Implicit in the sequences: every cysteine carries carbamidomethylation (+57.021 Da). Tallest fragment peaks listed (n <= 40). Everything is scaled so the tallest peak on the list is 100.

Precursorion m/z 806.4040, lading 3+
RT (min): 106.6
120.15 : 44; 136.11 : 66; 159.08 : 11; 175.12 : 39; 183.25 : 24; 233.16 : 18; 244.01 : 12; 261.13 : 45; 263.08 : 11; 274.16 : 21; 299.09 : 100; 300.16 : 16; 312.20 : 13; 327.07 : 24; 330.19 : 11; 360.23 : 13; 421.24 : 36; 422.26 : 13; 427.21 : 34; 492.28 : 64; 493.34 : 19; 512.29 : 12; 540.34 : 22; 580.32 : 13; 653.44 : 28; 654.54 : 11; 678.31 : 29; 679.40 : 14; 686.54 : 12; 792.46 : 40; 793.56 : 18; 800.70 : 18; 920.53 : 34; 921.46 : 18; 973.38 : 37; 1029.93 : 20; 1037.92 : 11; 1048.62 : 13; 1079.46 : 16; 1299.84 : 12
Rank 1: YYPITDLLFDQQQNWAFVR
Chance of being right: 0.99
Modifications: none; Chemical formula: C115H161N27O31; Error: +2.1 ppm
Peak labels: 120.15 is imm F | 136.11 is imm Y | 159.08 is imm W | 175.12 is y1 | 274.16 is y2 | 299.09 is a2 | 327.07 is b2 | 421.24 is y3 | 422.26 is y3 M+1 | 492.28 is y4 | 493.34 is y4 M+1 | 678.31 is y5 | 679.40 is y5 M+1 | 792.46 is y6 | 793.56 is y6 M+1 | 800.70 is p-H2O^3 | 920.53 is y7 | 921.46 is y7 M+1 | 1048.62 is y8

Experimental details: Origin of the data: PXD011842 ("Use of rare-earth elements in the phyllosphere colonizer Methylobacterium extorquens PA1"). The sample derives from Methylorubrum extorquens PA1. Recorded for this sample: strain: PA1; material: bacterial cells. Protease for the digest: trypsin. The instrument was Orbitrap Fusion, and the fragmentation method was HCD. MS2 resolution: low (0.5 m/z tolerance).